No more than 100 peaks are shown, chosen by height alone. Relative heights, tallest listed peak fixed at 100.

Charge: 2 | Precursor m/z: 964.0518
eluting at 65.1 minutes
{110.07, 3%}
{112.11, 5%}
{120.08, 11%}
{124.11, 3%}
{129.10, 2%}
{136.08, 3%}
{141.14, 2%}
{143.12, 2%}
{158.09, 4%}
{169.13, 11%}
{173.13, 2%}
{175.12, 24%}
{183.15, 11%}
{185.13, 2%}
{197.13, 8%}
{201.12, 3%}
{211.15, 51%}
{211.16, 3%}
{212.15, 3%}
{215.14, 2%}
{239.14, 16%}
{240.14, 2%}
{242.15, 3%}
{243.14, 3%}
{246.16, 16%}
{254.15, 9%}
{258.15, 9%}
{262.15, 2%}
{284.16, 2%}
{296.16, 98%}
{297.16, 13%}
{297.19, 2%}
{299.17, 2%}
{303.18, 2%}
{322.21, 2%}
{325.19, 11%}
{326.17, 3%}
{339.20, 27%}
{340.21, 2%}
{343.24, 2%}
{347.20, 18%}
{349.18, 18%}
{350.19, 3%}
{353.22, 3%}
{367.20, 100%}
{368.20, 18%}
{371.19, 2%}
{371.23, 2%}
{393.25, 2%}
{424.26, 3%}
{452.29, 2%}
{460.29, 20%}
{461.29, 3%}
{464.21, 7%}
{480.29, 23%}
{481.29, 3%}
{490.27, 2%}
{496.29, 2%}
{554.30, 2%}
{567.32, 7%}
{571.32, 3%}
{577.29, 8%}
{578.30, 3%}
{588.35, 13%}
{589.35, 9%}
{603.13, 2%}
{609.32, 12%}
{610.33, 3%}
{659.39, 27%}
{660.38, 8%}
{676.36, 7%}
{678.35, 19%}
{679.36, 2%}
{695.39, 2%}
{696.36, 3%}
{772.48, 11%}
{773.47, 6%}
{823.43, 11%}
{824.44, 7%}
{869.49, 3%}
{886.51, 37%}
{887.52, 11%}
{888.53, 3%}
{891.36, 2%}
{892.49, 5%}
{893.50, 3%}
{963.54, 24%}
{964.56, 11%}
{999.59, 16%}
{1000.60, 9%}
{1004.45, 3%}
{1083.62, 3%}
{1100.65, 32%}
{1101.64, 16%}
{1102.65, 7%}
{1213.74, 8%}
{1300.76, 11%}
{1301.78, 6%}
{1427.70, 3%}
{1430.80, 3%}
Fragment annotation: 175.12 (y1), 246.16 (y2), 347.20 (y3), 460.29 (y4), 588.35 (y5), 659.39 (y6), 772.48 (y7), 886.51 (y8), 999.59 (y9), 1100.65 (y10), 1213.74 (y11), 1300.76 (y12), 158.09 (y1-NH3), 571.32 (y5-NH3), 869.49 (y8-NH3), 1083.62 (y10-NH3), 239.14 (b2-H2O), 296.16 (b3-H2O), 367.20 (b4-H2O), 480.29 (b5-H2O), 609.32 (b6-H2O), 696.36 (b7-H2O), 173.13 (int SL-CO), 185.13 (int AL), 197.13 (int LT-H2O), 201.12 (int SL), 215.14 (int LT), 242.15 (int QL), 243.14 (int LE), 299.17 (int NLA), 297.16 (b3-H2O isotope), 368.20 (b4-H2O isotope), 461.29 (y4 isotope), 481.29 (b5-H2O isotope), 589.35 (y5 isotope), 610.33 (b6-H2O isotope), 773.47 (y7 isotope), 887.52 (y8 isotope), 888.53 (y8 2nd isotope), 1000.60 (y9 isotope), 1301.78 (y12 isotope)
Proposed peptide: (+42.01)-TLGALESLTLNLAQLTAR (prob. 99%)
Modified residues: acetylation on the N-terminus
Precursor mass error: +5.4 ppm
Backbone bonds with an ion: 12 of 17
Protein: Matrilin-4 (MATN4, O95460)
Protein positions: 593-610
Taxon: Homo sapiens
Order not fixed by the main ion series: T1-E6

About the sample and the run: This sample is of Homo sapiens origin. The digesting enzyme was trypsin. Note that fragmentation was by HCD.